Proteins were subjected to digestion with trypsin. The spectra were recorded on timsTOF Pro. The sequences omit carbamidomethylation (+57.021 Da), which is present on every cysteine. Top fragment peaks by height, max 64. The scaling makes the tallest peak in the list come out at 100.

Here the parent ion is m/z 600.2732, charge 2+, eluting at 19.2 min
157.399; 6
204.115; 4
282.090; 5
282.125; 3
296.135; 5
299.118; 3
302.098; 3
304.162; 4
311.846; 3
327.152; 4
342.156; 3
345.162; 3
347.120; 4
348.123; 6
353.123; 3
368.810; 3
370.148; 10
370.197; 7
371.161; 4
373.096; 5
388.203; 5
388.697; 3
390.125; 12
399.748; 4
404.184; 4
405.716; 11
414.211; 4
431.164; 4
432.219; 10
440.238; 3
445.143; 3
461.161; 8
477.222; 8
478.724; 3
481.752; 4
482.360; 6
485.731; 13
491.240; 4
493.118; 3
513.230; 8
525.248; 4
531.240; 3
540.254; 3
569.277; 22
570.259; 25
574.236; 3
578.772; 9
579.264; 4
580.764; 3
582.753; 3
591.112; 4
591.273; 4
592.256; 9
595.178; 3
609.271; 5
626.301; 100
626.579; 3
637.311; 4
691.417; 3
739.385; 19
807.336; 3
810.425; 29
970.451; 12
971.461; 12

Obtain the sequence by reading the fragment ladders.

The precursor's neutral mass is 1198.532 Da, given m/z 600.2732 and charge 2+.

y series read C-terminus first; origin at water plus a proton (19.018):
y2 304.162: +285.144 = perhaps E + R, or V + W (order unknown)
y3 432.219: +128.057 = Q
y4 569.277: +137.058 = H
y5 626.301: +57.024 = G
y6 739.385: +113.084 = L/I
y7 810.425: +71.040 = A
y8 970.451: +160.026 = C(+57.02)
Mass difference, last y ion to MH+: 229.09 = perhaps D + N, or Q + T (order unknown)

b ladder, read from the N-terminal end, beginning with a proton (1.007):
b 390.125: +389.118 = residues left unassigned
b 461.161: +71.036 = A

Result: {229.09}CALGHQ{285.144}, incomplete where a mass is shown. Each L may be isoleucine.

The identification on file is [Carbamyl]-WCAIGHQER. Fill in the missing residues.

229.09 = [Carbamyl]-W (calculated 229.085)
285.144 = ER (calculated 285.144)
The whole peptide comes to 1198.530 Da, against 1198.532 measured.

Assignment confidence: fairly high
Marked peaks: y2 at 304.162, y3 at 432.219, y4 at 569.277, y5 at 626.301, y6 at 739.385, y6^2 at 370.197, y7 at 810.425, y7^2 at 405.716, y8 at 970.451, y8^2 at 485.731, b2 at 390.125, b3 at 461.161, y3-H2O at 414.211, y5-NH3 at 609.271, y8-NH3^2 at 477.222, prec-H2O^2 at 591.273, int CAI at 345.162, y8+i at 971.461